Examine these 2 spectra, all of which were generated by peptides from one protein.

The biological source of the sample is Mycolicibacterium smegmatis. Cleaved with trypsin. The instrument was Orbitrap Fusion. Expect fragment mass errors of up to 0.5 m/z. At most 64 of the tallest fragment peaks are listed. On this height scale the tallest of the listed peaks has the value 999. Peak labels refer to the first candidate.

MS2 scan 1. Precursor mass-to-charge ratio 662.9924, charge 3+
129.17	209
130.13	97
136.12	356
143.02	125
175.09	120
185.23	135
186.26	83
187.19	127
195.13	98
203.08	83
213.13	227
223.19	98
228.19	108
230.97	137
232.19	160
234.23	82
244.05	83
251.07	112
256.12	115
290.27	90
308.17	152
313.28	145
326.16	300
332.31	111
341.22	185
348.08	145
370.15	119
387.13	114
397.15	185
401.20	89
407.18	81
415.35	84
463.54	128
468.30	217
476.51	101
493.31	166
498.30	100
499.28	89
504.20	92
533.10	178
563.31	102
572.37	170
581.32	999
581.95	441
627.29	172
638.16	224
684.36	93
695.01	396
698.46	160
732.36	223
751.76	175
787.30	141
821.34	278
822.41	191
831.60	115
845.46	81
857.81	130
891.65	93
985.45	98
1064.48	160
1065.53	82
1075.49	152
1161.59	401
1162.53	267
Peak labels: [(175.09, "y1"), (203.08, "a2"), (213.13, "b2-H2O"), (232.19, "y2"), (326.16, "b3-H2O"), (415.35, "b4"), (468.30, "b5-H2O"), (498.30, "y4"), (504.20, "y9^2"), (581.32, "y11^2"), (627.29, "y5"), (638.16, "y12^2"), (684.36, "y6"), (695.01, "y14^2"), (821.34, "y7"), (1064.48, "y10"), (1065.53, "y10 isotope"), (1161.59, "y11"), (1162.53, "y11 isotope")]
Assignment: ETIAALGGLPGADHGEHEGR [0.99]

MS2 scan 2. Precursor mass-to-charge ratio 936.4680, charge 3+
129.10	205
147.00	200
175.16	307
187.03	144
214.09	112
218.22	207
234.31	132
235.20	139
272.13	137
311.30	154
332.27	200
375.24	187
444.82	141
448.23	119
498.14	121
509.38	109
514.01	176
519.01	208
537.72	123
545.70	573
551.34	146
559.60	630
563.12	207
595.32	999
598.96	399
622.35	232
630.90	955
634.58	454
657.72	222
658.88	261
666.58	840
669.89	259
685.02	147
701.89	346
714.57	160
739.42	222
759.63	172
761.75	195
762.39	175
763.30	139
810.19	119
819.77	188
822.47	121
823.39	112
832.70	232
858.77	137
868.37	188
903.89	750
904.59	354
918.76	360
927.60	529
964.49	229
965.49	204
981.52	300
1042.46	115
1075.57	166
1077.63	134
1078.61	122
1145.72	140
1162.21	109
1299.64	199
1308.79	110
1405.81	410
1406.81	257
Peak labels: [(175.16, "y1"), (375.24, "y3"), (448.23, "b3"), (563.12, "b4"), (595.32, "b10^2"), (630.90, "b11^2"), (634.58, "b19^3"), (666.58, "b12^2"), (701.89, "b13^2"), (762.39, "y6-NH3"), (810.19, "y16^2"), (822.47, "b16^2"), (964.49, "y8"), (981.52, "b8"), (1077.63, "y9"), (1308.79, "y12"), (1405.81, "y13"), (1406.81, "y13 isotope")]
Assignment: QRYDSLM[Oxidation]AHAAAAPGSSLGQQIYVTR [0.99]

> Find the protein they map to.
FHA domain containing protein (MSMEI_1595, I7FGU0).

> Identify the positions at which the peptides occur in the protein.
QRYDSLMAHAAAAPGSSLGQQIYVTR (80-105), ETIAALGGLPGADHGEHEGR (145-164).

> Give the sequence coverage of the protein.
A total of 46 of 199 residues (23%).